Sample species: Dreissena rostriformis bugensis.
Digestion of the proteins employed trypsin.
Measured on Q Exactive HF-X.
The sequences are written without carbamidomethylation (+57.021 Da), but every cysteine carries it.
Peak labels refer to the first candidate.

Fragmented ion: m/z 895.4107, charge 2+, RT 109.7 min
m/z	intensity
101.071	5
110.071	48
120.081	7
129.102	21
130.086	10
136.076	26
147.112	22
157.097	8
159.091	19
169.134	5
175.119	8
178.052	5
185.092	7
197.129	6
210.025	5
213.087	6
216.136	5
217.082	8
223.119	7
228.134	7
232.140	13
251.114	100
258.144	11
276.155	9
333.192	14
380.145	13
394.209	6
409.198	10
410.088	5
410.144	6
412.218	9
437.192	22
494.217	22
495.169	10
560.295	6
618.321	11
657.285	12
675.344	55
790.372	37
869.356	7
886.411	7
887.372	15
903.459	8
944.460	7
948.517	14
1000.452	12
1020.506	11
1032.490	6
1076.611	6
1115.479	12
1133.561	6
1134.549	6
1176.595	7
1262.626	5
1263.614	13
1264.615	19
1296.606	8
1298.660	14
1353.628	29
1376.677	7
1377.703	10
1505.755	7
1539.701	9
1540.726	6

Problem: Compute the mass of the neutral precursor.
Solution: Mass (neutral) 1788.807 Da, computed as (m/z − 1.00728) × 2.

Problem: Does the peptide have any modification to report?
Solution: Yes, the following: acetylation on the N-terminus.

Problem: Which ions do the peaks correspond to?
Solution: y(1) 147.112, y(2) 333.192, y(5) 618.321, y(6) 675.344, y(9) 1032.490, y(10) 1133.561, y(11) 1296.606, y(12) 1353.628, y(13) 1539.701, b(2) 251.114, b(3) 437.192, b(4) 494.217, b(5) 657.285, b(9) 1115.479, y(1)-H2O 129.102, y(1)-NH3 130.086, a(2) 223.119, a(3) 409.198, precursor-H2O^2+ 886.411, int PS-CO 157.097, int PS 185.092, int TD 217.082, int YTD 380.145, immonium H 110.071, immonium Y 136.076, immonium W 159.091

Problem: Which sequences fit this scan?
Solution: [+42.0106]-AHWGYTDKNGPSTWK, probability 90%

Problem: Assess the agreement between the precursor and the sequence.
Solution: The calculated m/z comes out at 895.4183, for an error of -8.5 ppm.

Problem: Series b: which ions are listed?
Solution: b2, b3, b4, b5 and b9.

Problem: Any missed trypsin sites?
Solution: 1 (after K8).

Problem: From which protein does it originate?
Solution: Carbonic anhydrase (DPMN_170993, A0A9D4DYE4, Dreissena polymorpha), residues 2 to 16.